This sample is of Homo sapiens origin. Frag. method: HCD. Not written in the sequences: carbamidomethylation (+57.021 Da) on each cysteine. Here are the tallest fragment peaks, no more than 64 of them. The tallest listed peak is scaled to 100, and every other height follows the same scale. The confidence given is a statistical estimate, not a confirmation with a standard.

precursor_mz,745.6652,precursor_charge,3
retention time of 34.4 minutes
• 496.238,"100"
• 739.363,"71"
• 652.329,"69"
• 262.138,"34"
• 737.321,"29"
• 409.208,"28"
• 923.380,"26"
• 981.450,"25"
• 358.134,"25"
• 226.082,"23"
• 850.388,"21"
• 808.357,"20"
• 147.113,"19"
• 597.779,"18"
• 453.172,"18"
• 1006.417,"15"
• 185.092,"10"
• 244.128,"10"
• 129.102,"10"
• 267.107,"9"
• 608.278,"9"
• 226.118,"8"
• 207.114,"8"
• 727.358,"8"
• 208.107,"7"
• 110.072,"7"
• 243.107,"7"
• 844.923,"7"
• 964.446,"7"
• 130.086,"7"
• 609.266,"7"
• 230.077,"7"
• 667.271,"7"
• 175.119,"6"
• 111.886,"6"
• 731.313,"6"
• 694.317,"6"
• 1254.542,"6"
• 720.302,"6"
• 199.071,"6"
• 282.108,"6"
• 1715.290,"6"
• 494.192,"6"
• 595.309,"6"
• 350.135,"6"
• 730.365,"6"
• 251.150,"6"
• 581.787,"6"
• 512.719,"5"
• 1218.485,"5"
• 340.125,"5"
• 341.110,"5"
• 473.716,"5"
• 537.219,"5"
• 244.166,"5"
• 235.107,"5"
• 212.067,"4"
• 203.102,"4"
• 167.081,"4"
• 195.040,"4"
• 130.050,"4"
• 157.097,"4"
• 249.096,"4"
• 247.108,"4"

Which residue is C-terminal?
Lysine, symbol K.

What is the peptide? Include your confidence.
DNQIHEADTTENQSGVSFDK
Est. probability: 99%

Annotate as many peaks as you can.
110.072 (imm. H), 129.102 (y1-H2O), 130.086 (y1-NH3), 147.113 (y1), 157.097 (int GV), 185.092 (int TT-H2O), 203.102 (int TT), 207.114 (int SF-CO), 212.067 (b2-H2O), 230.077 (b2), 235.107 (int SF), 243.107 (int NQ), 244.128 (y2-H2O), 249.096 (int HE-H2O), 251.150 (int IH), 262.138 (y2), 267.107 (int HE), 340.125 (b3-H2O), 341.110 (b3-NH3), 350.135 (int SFD), 358.134 (b3), 409.208 (y3), 453.172 (int HEAD), 496.238 (y4), 512.719 (b9++), 595.309 (y5), 608.278 (b5), 652.329 (y6), 720.302 (b6-NH3), 737.321 (b6), 739.363 (y7), 808.357 (b7), 850.388 (y8-NH3), 923.380 (b8), 964.446 (y9-NH3), 981.450 (y9), 1006.417 (b9-H2O)

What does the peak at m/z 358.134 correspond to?
The ion at m/z 358.134 is b3, corresponding to the first 3 residues (DNQ), charge 1+.

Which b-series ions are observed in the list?
b2, b3, b5, b6, b7, b8 and b9.

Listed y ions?
y1, y2, y3, y4, y5, y6, y7 and y9.

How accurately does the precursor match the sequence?
theoretical_mz=745.6647; error=+0.6 ppm.